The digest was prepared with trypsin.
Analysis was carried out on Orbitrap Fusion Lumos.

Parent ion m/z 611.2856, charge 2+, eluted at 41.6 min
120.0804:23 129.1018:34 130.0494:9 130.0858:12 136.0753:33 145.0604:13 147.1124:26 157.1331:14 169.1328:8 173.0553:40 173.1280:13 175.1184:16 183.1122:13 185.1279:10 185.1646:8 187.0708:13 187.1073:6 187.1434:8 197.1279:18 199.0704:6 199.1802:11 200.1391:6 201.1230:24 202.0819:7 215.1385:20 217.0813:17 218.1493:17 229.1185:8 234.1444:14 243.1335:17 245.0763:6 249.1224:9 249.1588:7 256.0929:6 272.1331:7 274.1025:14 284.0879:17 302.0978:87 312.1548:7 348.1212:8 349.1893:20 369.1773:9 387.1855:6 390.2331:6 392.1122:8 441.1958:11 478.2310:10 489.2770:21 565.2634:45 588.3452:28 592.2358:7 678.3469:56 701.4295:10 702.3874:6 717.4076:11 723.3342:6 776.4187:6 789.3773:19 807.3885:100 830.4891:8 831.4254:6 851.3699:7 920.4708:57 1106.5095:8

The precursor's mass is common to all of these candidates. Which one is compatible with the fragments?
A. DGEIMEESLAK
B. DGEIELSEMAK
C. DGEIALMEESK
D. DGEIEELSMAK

Best fit: B
b and y ions matched: 6 for A, 10 for B, 6 for C and 8 for D.

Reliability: 99%
Assigned peaks: y7 at 807.3885; b3 at 302.0978; y8 at 920.4708; y6 at 678.3469; y5 at 565.2634; b2 at 173.0553; y1-H2O at 129.1018; y1 at 147.1124; y2-NH3 at 201.1230; y3 at 349.1893; EI-CO internal at 215.1385; y7-H2O at 789.3773; SE internal at 217.0813; b3-H2O at 284.0879; EI internal at 243.1335; y2 at 218.1493; a3 at 274.1025; a2 at 145.0604; GE internal at 187.0708; y1-NH3 at 130.0858; y4 at 478.2310; SEM internal at 348.1212; y2-H2O at 200.1391; SE-H2O internal at 199.0704